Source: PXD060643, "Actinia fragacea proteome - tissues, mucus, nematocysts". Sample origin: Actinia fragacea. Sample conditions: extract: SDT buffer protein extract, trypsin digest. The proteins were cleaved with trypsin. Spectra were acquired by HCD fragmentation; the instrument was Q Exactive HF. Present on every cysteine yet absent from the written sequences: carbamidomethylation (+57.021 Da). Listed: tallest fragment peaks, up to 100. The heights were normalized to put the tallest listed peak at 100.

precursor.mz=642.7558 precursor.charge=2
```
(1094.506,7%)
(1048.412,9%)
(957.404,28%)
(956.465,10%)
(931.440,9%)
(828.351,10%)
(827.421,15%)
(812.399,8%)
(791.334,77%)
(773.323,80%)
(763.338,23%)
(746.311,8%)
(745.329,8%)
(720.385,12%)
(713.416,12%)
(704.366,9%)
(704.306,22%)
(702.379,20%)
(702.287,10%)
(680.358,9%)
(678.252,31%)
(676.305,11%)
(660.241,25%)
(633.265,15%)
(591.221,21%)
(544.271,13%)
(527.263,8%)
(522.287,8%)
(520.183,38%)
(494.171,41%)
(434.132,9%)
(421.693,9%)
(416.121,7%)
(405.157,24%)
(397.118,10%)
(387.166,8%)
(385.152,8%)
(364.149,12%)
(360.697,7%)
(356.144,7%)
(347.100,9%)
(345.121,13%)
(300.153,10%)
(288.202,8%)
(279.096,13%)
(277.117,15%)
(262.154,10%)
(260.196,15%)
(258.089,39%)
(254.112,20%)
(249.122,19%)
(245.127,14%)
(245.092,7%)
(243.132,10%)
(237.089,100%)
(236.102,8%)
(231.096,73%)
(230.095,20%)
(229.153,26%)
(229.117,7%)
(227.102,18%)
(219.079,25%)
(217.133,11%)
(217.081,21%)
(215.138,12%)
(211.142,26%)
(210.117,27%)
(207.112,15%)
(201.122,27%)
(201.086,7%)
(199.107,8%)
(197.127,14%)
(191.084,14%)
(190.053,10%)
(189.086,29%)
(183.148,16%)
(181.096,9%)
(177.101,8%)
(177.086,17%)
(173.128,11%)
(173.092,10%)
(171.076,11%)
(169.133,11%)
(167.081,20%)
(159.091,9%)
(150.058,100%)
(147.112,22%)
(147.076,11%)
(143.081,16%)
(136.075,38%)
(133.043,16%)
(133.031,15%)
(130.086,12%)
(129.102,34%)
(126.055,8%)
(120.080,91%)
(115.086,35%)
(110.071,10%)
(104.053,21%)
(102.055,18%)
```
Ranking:
- LPFCDASPCSM (99%)
Chemical formula: C53H81N13O18S3
Mass error: -1.1 ppm
Intensity explained: 42%
Backbone bonds with an ion: 7 of 10
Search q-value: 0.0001
Neutral mass: 1283.497 Da
Order not fixed by the main ion series: L1-P2, F3-D5
Marked peaks:
ion	m/z
y1+	150.058
y2+	237.089
Imm-F	120.080
b7-H2O+	773.323
b7+	791.334
y4+	494.171
int(PFCD)	520.183
int(PFCDAS)	678.252
b2+	211.142
y2-H2O+	219.079
int(PFC)	405.157
a7+	763.338
b6+	704.306
int(PFCDA)	591.221
Imm-M	104.053
Imm-C(cam)	133.043
a2+	183.148
b5+	633.265
int(SPC)	345.121
a6+	676.305
y3+	397.118
int(CDA)	347.100
int(CDAS)	434.132
b9+	1048.412